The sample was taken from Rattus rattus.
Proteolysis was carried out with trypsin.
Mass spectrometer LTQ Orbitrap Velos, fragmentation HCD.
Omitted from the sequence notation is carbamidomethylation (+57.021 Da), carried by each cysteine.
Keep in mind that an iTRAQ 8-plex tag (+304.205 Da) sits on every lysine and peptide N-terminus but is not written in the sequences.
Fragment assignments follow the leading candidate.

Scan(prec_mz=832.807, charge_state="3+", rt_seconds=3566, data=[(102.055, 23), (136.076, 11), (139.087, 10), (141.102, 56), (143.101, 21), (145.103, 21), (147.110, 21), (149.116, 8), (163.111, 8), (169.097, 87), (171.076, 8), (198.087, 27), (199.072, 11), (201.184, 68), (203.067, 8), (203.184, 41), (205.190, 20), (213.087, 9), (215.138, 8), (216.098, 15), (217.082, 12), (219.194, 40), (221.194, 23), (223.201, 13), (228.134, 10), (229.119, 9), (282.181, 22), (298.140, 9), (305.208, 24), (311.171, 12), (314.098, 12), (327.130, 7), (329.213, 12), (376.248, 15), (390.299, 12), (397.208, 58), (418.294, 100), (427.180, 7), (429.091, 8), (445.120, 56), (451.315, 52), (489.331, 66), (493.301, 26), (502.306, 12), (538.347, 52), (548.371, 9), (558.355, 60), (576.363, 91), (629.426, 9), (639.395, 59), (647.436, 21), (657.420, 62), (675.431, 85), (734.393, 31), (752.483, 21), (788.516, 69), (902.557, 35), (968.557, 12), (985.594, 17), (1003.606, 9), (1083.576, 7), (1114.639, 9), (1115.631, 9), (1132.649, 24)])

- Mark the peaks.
  y(1) +K at 451.315, y(2) +S at 538.347, y(3) +T at 639.395, y(4) +L at 752.483, y(6) +SE at 968.557, y(7) +D at 1083.576, b(1) +L at 418.294, b(2) +A at 489.331, b(3) +S at 576.363, b(4) +V at 675.431, b(5) +L at 788.516, b(6) +N at 902.557, b(7) +T at 1003.606, b(8) +E at 1132.649, b(3)-H2O at 558.355, b(4)-H2O at 657.420, b(7)-H2O at 985.594, b(8)-H2O at 1114.639, b(8)-NH3 at 1115.631, a(1) at 390.299, a(3) at 548.371, a(4) at 647.436, int(PA-CO) at 141.102, int(PA) at 169.097, int(NT-H2O) at 198.087, int(SE-H2O) at 199.072, int(DS) at 203.067, int(LT) at 215.138, int(NT) at 216.098, int(SE) at 217.082, int(LN) at 228.134, int(LD) at 229.119, int(PAL) at 282.181, int(EPA) at 298.140, int(PALD) at 397.208, immonium E at 102.055, intact tag at 305.208

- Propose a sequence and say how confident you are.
  * LASVLNTEPALDSELTSK | 0.99